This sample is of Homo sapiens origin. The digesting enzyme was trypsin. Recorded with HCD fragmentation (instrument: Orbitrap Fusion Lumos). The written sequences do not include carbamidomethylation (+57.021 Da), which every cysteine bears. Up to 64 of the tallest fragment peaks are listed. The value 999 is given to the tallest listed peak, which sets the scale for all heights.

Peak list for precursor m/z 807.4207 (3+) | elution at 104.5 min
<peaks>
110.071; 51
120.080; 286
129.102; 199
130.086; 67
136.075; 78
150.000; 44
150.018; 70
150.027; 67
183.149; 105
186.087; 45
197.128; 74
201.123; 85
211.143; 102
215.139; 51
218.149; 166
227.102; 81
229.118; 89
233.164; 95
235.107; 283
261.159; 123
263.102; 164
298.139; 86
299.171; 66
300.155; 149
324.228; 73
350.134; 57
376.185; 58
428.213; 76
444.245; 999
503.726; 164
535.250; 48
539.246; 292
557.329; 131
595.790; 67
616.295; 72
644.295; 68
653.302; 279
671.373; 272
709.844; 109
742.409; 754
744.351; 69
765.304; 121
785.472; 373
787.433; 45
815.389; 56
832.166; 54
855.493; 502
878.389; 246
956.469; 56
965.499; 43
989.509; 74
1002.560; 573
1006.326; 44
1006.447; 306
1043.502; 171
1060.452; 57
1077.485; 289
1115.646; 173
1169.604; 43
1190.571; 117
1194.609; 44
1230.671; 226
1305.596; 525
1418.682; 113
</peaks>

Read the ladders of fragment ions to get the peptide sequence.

Precursor m/z 807.4207 at 3+ works out to 2419.240 Da neutral mass.

Reading the y ions from the C-terminus, with water plus a proton (19.018) as the start:
y2 218.149: +199.131 = a mass that would fit A + K
y4 444.245: +226.096 = a mass that would fit E + P
y5 557.329: +113.084 = L/I
y6 671.373: +114.044 = N
y7 742.409: +71.036 = A
y8 855.493: +113.084 = L/I
y9 1002.560: +147.067 = F
y10 1115.646: +113.086 = L/I
y11 1230.671: +115.025 = D
Subtract the last y ion from the whole peptide (MH+): 1189.58 = residues not identified by this step

With a proton (1.007) as the starting point, the b ladder from the N-terminus reads:
b2 263.102: +262.095 = a mass that would fit D + F, or M + M
b3 350.134: +87.032 = S
b5 535.250: +185.116 = a mass that would fit G + K
b7 765.304: +230.054 = perhaps D + D
b8 878.389: +113.085 = L/I
b9 1006.447: +128.058 = Q
b10 1077.485: +71.038 = A
b11 1190.571: +113.086 = L/I
b12 1305.596: +115.025 = D
b13 1418.682: +113.086 = L/I

So far the sequence reads (262.095 Da)S(185.116 Da)(230.054 Da)LQALDLFLANL(226.096 Da)(199.131 Da), with masses in place of the unread parts. L stands for leucine or isoleucine, which have the same mass.

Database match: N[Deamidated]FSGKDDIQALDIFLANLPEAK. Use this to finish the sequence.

N[Deamidated]F accounts for the 262.095 gap (calc. 262.095).
GK accounts for the 185.116 gap (calc. 185.116).
DD accounts for the 230.054 gap (calc. 230.054).
PE accounts for the 226.096 gap (calc. 226.095).
AK accounts for the 199.131 gap (calc. 199.132).
Its calculated mass is 2419.227 Da, and the precursor gives 2419.240.

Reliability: 98%
Annotated peaks: 120.080 is imm F; 129.102 is y1-18; 130.086 is y1-17; 183.149 is int. LP-28; 186.087 is int. AN; 201.123 is y2-17; 211.143 is int. LP; 218.149 is y2; 227.102 is int. PE; 229.118 is int. DI; 233.164 is int. IF-28; 235.107 is a2; 261.159 is int. IF; 263.102 is b2; 298.139 is int. PEA; 299.171 is int. LAN; 300.155 is int. ALD; 350.134 is b3; 376.185 is int. DIF; 428.213 is int. DIQA; 444.245 is y4; 503.726 is b9^2; 535.250 is b5; 539.246 is b10^2; 557.329 is y5; 595.790 is b11^2; 644.295 is b12-18^2; 653.302 is b12^2; 671.373 is y6; 709.844 is b13^2; 742.409 is y7; 765.304 is b7; 855.493 is y8; 878.389 is b8; 1002.560 is y9; 1006.447 is b9; 1060.452 is b10-17; 1077.485 is b10; 1115.646 is y10; 1190.571 is b11; 1230.671 is y11; 1305.596 is b12; 1418.682 is b13